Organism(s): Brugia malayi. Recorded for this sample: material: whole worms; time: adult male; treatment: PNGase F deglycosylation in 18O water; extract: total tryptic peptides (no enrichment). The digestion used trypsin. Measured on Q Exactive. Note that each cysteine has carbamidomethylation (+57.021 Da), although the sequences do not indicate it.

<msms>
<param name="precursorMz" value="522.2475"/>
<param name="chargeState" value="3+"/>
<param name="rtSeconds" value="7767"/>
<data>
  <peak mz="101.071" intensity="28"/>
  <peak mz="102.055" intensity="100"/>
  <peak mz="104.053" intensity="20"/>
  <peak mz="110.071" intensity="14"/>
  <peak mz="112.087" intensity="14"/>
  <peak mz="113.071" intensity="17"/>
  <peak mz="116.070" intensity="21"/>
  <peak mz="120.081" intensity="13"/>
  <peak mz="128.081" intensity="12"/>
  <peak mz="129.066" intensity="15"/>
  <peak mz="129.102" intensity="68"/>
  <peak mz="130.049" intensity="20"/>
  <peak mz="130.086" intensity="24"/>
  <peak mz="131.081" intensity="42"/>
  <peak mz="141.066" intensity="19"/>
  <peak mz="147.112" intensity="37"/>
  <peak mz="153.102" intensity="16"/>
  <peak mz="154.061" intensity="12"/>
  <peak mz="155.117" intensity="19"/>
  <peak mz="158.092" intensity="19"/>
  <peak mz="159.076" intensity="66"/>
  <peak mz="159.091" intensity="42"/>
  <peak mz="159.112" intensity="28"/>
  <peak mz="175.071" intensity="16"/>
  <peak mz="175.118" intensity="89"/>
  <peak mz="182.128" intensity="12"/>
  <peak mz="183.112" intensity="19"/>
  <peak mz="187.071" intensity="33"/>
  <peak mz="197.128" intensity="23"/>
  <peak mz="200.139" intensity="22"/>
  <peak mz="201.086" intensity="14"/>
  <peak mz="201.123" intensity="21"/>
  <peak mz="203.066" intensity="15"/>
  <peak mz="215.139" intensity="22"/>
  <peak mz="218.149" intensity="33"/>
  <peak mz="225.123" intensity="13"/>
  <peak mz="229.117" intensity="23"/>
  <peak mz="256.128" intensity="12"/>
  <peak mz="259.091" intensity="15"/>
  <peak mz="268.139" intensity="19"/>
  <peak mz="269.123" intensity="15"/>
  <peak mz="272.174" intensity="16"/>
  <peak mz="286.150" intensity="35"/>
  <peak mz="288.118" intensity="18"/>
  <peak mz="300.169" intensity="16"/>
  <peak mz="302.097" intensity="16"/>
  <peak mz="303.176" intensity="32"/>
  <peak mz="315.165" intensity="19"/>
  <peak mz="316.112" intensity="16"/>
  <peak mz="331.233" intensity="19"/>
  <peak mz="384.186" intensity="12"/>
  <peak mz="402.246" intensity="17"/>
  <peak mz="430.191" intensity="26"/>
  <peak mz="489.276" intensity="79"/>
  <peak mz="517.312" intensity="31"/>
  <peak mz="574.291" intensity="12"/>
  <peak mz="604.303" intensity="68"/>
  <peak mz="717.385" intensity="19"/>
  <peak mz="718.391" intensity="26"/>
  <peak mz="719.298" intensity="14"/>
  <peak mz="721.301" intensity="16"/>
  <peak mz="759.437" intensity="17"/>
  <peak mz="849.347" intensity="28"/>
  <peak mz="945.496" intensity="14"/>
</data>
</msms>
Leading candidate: KADDMSAELDSVQR (high, 99%)
Mods: none; Molecular formula: C62H105N19O26S; Theoretical neutral mass: 1563.7199 Da; Precursor mass error: +0.5 ppm; Share of listed intensity explained: 40%; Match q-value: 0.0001; Order not fixed by the main ion series: K1-A2, M5-A7
What each peak is: {"imm. E": 102.055, "y1": 175.118, "y4": 489.276, "y5": 604.303, "y2-NH3": 286.150, "y2": 303.176, "imm. Q": 101.071, "b4": 430.191, "b2": 200.139, "imm. M": 104.053, "b3": 315.165, "y1-NH3": 158.092, "y6": 717.385, "b2-NH3": 183.112, "internal SAE": 288.118, "y3": 402.246, "internal ADD": 302.097, "b7": 719.298, "imm. R-NH3": 112.087, "b2-H2O": 182.128}